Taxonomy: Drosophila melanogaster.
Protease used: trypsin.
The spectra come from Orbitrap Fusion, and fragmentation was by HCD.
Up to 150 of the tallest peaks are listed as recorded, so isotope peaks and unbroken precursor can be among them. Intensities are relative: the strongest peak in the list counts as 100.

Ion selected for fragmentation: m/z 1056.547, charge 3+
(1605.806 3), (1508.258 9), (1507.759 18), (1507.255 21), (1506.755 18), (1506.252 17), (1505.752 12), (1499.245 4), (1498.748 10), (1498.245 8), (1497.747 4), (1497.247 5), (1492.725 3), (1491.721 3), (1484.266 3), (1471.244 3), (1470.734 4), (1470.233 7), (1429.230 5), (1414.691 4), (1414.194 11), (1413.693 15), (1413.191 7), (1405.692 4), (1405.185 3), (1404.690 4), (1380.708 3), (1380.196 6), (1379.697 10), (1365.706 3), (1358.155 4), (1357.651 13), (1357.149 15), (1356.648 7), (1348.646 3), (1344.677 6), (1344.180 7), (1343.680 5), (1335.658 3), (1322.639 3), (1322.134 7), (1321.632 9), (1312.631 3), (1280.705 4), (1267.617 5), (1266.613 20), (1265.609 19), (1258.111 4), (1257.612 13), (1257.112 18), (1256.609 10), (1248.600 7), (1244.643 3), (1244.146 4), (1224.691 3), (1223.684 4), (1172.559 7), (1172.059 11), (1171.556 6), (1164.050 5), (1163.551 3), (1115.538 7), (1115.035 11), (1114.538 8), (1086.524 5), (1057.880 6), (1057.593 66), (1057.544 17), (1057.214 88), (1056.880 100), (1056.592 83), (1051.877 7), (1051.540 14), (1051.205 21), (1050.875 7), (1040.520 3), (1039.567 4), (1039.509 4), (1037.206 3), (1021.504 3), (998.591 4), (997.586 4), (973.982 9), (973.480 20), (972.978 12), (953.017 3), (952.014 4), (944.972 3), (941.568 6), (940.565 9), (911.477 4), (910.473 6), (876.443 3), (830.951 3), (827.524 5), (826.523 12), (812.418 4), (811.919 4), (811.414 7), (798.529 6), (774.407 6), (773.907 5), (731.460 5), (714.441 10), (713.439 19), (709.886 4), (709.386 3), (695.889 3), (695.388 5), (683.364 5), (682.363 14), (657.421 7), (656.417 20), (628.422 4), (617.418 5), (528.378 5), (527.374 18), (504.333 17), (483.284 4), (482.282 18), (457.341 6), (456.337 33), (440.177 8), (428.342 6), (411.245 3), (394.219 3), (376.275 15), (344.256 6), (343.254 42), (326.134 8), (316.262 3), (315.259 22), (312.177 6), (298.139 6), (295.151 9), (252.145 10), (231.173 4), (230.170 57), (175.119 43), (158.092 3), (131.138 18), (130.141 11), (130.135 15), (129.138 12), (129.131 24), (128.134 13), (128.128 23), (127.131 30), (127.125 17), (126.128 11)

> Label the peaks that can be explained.
tag ion at 230.17, y1 at 175.12, b1 at 343.25, b2 at 456.34, reporter ion at 127.13, reporter ion at 129.13, reporter ion at 128.13, a1 at 315.26, parent-NH3 3+ isotope at 1051.21, b4 at 656.42, y17 2+ isotope at 973.48, y11 isotope at 1266.61, y11 at 1265.61, b5 at 713.44, b3 at 527.37, y4 at 482.28, reporter ion at 131.14, y23 2+ isotope at 1257.11, reporter ion at 127.13, y25 2+ isotope at 1357.15, reporter ion at 130.14, y26 2+ isotope at 1413.69, y6 at 682.36, parent-NH3 3+ 2nd isotope at 1051.54, reporter ion at 128.13, y23 2+ 2nd isotope at 1257.61, y25 2+ 2nd isotope at 1357.65, reporter ion at 129.14, b6 at 826.52, y17 2+ at 972.98, y26 2+ 2nd isotope at 1414.19, y21 2+ isotope at 1172.06, reporter ion at 130.14, reporter ion at 126.13, y20 2+ isotope at 1115.04, b5 isotope at 714.44, b26 2+ 3rd isotope at 1498.75, y23 2+ at 1256.61, y2-NH3 at 295.15, y17 2+ 2nd isotope at 973.98, b7 at 940.57, y20 2+ at 1114.54, b26 2+ 2nd isotope at 1498.25, y20 2+ 2nd isotope at 1115.54, parent-NH3 3+ 3rd isotope at 1051.88, b23 2+ isotope at 1344.18, parent-NH3 3+ at 1050.88, y26 2+ at 1413.19, y21 2+ 2nd isotope at 1172.56, b4 isotope at 657.42, y25 2+ at 1356.65, b23 2+ 2nd isotope at 1344.68, y8 at 910.47, y2 at 312.18, b7 isotope at 941.57, b2 isotope at 457.34, b13 2+ isotope at 774.41, y21 2+ at 1171.56, a2 at 428.34, b1 isotope at 344.26, a6 at 798.53, y11 2nd isotope at 1267.62, b23 2+ at 1343.68, y6 isotope at 683.36, b6 isotope at 827.52, b26 2+ at 1497.25, b13 2+ at 773.91, b3 isotope at 528.38, y9 at 1039.51, b10 at 1223.68, b12 2+ isotope at 709.89, y4 isotope at 483.28, b26 2+ isotope at 1497.75, y25 2+ 3rd isotope at 1358.16, b8 at 997.59, a4 at 628.42, y8 isotope at 911.48, y12-NH3 isotope at 1405.69, b8 isotope at 998.59, b16 2+ at 952.01, y26 2+ 3rd isotope at 1414.69, y23 2+ 3rd isotope at 1258.11, b11 at 1280.71, tag ion isotope at 231.17, y12-NH3 at 1404.69, y1-NH3 at 158.09, y3 at 411.25, y13-NH3 isotope at 1492.73, y9 isotope at 1040.52, b10 isotope at 1224.69, y9-H2O at 1021.50, a1 isotope at 316.26, b12 2+ at 709.39, y13-NH3 at 1491.72, y3-NH3 at 394.22

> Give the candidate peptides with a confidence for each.
[TMT6plex]-LLAEGINGPEGHELSRPEEVEAEAVHR
Confidence: 99%

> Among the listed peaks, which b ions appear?
b1, b2, b3, b4, b5, b6, b7, b8, b10, b11, b12, b13, b16, b23 and b26.